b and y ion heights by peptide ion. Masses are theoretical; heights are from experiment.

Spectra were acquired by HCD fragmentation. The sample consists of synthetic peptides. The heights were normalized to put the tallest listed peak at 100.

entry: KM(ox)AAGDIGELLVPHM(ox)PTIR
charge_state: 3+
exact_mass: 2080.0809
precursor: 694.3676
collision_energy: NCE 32
mz_values: [175.1190, 276.1376, 288.2030, 385.7025, 434.2289, 445.2078, 483.7631, 486.3035, 501.7499, 558.2919, 590.2603, 633.3389, 703.3444, 760.3658, 770.3978, 867.4506, 867.9640, 889.4084, 903.4825, 966.5189, 1002.4924, 1079.6030, 1115.5765, 1214.6449]
intensity_values: [8, 1, 19, 12, 56, 15, 6, 15, 12, 2, 6, 10, 8, 5, 7, 100, 2, 47, 19, 13, 34, 5, 16, 2]
label: ["y1", "b2", "y2", "y6²⁺", "y7²⁺", "b9²⁺", "y8²⁺", "y4", "b10²⁺", "b11²⁺", "b6", "y5", "b7", "b8", "y6", "y7", "y16²⁺", "b9", "y17²⁺", "y8", "b10", "y9", "b11", "b12"]

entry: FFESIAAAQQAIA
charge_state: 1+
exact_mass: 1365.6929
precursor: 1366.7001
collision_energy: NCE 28
mz_values: [203.1390, 295.1441, 402.2347, 424.1867, 511.2187, 530.2933, 624.3028, 695.3399, 743.4046, 766.3770, 837.4141, 965.4727, 1093.5312, 1164.5684, 1277.6525]
intensity_values: [4, 19, 13, 34, 30, 21, 21, 46, 8, 72, 73, 47, 66, 100, 16]
label: ["y2", "b2", "y4", "b3", "b4", "y5", "b5", "b6", "y8", "b7", "b8", "b9", "b10", "b11", "b12"]

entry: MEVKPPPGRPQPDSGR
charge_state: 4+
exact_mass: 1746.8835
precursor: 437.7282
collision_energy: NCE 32
mz_values: [175.1190, 232.1404, 261.0904, 266.1297, 293.1569, 319.1725, 341.6833, 356.1844, 360.1588, 378.6854, 388.5354, 420.8863, 434.1994, 456.7359, 463.5846, 485.2467, 488.2537, 496.6074, 525.2646, 531.2521, 533.7731, 539.6216, 582.2994, 585.3065, 609.3266, 630.8258, 682.3593, 694.8733, 756.3635, 1066.5388]
intensity_values: [3, 1, 11, 1, 4, 23, 2, 2, 2, 1, 15, 29, 2, 1, 3, 9, 1, 1, 6, 4, 84, 2, 49, 4, 1, 100, 1, 4, 6, 1]
label: ["y1", "y2", "b2", "y5²⁺", "b5²⁺", "y3", "b6²⁺", "y10³⁺", "b3", "y7²⁺", "y11³⁺", "y12³⁺", "y4", "y8²⁺", "y13³⁺", "y9²⁺", "b4", "y14³⁺", "b15³⁺", "y5", "y10²⁺", "y15³⁺", "y11²⁺", "b5", "b11²⁺", "y12²⁺", "b6", "y13²⁺", "y7", "y10"]